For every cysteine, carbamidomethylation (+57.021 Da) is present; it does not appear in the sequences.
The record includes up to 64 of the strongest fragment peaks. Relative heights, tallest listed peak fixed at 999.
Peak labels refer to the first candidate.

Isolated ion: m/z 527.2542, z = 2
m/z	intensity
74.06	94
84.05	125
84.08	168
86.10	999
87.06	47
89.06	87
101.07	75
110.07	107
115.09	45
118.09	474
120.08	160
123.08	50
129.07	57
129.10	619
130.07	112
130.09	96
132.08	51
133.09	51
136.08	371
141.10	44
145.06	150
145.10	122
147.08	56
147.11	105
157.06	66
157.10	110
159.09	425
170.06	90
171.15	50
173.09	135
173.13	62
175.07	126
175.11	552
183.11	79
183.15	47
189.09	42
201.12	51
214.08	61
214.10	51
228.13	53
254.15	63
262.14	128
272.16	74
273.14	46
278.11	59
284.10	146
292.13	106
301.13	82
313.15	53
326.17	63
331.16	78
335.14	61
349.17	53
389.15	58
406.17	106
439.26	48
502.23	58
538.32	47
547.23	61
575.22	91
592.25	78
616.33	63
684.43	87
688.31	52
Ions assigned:
118.09 → y1 +V
175.11 → y2 +G
262.14 → y3 +S
349.17 → y4 +S
301.13 → b2 +WN
592.25 → b5 +YGA
157.10 → y2-H2O
331.16 → y4-H2O
284.10 → b2-NH3
575.22 → b5-NH3
688.31 → b6-NH3
273.14 → a2
101.07 → GA-CO internal
129.07 → GA internal
145.06 → SG internal
147.08 → SS-CO internal
157.06 → SS-H2O internal
173.13 → LS-CO internal
175.07 → SS internal
183.11 → LS-H2O internal
201.12 → LS internal
254.15 → ALS-H2O internal
272.16 → ALS internal
278.11 → NY internal
292.13 → YGA internal
335.14 → NYG internal
406.17 → NYGA internal
86.10 → imm(L/I)
87.06 → imm(N)
136.08 → imm(Y)
159.09 → imm(W)
Sequence: WNYGALSSGV
Confidence: firm, 99%
Other candidates: none found
Calculated mass: 1052.4927 Da
Mass error: +1.1 ppm
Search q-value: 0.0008
Observed mass: 1052.494 Da
Peptide ends: one end was not made by the enzyme

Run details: Protease used: trypsin. How were the spectra acquired? On Q Exactive HF, using HCD.